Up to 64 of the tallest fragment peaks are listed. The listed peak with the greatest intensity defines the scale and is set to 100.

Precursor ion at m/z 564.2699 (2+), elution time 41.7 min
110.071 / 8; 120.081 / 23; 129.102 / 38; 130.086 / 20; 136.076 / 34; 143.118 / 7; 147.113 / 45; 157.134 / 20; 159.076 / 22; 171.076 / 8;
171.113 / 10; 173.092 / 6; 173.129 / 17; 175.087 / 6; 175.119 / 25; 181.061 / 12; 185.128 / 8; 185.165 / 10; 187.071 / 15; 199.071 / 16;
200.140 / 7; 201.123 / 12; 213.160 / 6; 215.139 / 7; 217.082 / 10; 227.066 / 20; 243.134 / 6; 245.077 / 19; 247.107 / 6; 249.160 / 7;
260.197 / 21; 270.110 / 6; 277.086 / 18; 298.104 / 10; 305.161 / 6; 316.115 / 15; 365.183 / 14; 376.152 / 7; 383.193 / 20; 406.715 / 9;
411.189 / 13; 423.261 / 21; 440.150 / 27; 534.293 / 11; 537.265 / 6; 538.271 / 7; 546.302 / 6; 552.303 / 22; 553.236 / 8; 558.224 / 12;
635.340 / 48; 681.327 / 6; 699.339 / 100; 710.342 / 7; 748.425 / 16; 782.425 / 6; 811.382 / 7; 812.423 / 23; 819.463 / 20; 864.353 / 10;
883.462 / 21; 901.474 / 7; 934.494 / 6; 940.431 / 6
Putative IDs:
1) EDAIM[Oxidation]EYLK (confidence 0.45)
2) EDAM[Oxidation]IEYLK (confidence 0.30)
3) something unlisted (confidence 0.25)
Measured neutral mass: 1126.525 Da
Matched peaks under the best match: 147.11 (y(1)+) | 260.20 (y(2)+) | 423.26 (y(3)+) | 552.30 (y(4)+) | 699.34 (y(5)+) | 812.42 (y(6)+) | 406.72 (y(6)++) | 883.46 (y(7)+) | 245.08 (b(2)+) | 316.12 (b(3)+) | 129.10 (y(1)-H2O+) | 130.09 (y(1)-NH3+) | 534.29 (y(4)-H2O+) | 635.34 (y(5)-CH4SO+) | 681.33 (y(5)-H2O+) | 748.43 (y(6)-CH4SO+) | 819.46 (y(7)-CH4SO+) | 934.49 (y(8)-CH4SO+) | 227.07 (b(2)-H2O+) | 298.10 (b(3)-H2O+) | 411.19 (b(4)-H2O+) | 558.22 (b(5)-H2O+) | 217.08 (a(2)+) | 157.13 (int AI-CO) | 159.08 (int DA-CO) | 185.13 (int AI) | 187.07 (int DA) | 277.09 (int M[Oxidation]E) | 440.15 (int M[Oxidation]EY) | 553.24 (int IM[Oxidation]EY) | 136.08 (immonium Y)

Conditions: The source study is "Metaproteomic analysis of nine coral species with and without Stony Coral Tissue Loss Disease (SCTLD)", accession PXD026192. Experimental condition: organism: Pseudodiploria strigosa; material: coral nubbin (tissue with skeleton). The digest was prepared with trypsin. Acquisition was done on Orbitrap Fusion Lumos.